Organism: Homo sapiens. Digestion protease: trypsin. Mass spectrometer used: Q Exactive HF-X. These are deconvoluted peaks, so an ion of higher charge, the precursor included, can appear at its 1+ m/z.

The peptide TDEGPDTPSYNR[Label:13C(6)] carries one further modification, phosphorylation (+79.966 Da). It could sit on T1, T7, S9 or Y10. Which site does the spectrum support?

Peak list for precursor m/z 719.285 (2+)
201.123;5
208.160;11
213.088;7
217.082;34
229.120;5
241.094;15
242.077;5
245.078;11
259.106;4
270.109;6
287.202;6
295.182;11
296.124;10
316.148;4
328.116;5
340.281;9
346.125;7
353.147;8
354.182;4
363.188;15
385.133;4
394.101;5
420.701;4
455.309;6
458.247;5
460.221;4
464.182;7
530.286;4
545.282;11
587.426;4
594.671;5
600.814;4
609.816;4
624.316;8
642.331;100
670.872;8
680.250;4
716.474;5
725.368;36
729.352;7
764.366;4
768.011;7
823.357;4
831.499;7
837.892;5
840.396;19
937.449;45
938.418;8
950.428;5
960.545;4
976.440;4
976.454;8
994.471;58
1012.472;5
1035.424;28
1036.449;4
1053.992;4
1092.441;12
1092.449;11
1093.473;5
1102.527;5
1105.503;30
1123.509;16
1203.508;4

Ion evidence (y4 at 545.282 and y5 at 642.331) fits T7, not S9. The evidence from y3 at 458.247, y4 at 545.282 and y5 at 642.331 fits T7 and not Y10. ion(s): b2 at 217.082, y8 at 1035.424 and y9 at 1092.449 | fits: T7 | does not fit: T1. The modification is on T7: TDEGPDT[Phospho]PSYNR[Label:13C(6)].

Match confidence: firm, 99%
Ions assigned: 295.18 = y2 +NR[Label:13C(6)], 458.25 = y3 +Y, 545.28 = y4 +S, 642.33 = y5 +P, 1035.42 = y8 +PDT[Phospho], 1092.45 = y9 +G, 217.08 = b2 +TD, 346.13 = b3 +E, 624.32 = y5-H2O, 725.37 = y6-H3PO4, 363.19 = y6-H3PO4^2+, 840.40 = y7-H3PO4, 420.70 = y7-H3PO4^2+, 937.45 = y8-H3PO4, 994.47 = y9-H3PO4, 1123.51 = y10-H3PO4, 328.12 = b3-H2O, 385.13 = b4-H2O, 213.09 = int PD, 245.08 = int DE, 270.11 = int GPD, 394.10 = int PDT[Phospho]